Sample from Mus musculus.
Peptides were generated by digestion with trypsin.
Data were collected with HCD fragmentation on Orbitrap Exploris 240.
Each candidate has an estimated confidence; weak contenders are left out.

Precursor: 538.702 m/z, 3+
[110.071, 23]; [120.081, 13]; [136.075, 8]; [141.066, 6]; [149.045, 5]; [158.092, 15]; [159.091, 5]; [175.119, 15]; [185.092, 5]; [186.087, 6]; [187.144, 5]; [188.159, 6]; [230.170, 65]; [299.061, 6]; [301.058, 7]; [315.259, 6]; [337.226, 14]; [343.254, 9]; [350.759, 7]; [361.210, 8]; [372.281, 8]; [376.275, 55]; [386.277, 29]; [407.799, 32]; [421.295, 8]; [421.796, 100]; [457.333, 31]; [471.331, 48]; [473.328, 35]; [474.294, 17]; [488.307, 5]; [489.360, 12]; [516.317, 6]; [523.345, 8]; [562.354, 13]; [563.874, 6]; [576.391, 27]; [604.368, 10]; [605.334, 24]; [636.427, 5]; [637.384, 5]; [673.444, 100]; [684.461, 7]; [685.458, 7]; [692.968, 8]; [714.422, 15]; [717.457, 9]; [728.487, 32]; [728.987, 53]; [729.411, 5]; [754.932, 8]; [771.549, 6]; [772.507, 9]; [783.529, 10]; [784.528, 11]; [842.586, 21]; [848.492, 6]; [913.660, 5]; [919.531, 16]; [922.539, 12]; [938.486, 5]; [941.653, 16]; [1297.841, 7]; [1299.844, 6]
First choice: [+229.1629]-IK[+229.1629]AAVPSIK[+229.1629]
Reliability: very strong
Elemental formula: C67[13C]12H139N14[15N]3O17 | Matched intensity: 49% | Bonds covered: 8 of 8 | Protein match: Phosphoglycerate kinase 1 (Pgk1, P09411) | Position in protein: 40-48 | Organism: Mus musculus | Observed mass: 1613.084 Da | Residues whose order the peaks leave open: none
Peak annotations: 673.444 is y(4); 421.796 is b(4)(2+); 230.170 is whole tag; 376.275 is y(1); 471.331 is b(5)(2+); 386.277 is b(3)(2+); 576.391 is y(3); 842.586 is b(4); 941.653 is b(5); 337.226 is y(4)(2+); 489.360 is y(2); 343.254 is b(1); 772.507 is y(5); 350.759 is b(2)(2+); 771.549 is b(3); 315.259 is a(1); 185.092 is internal-PS; 913.660 is a(5); 636.427 is y(8)(2+)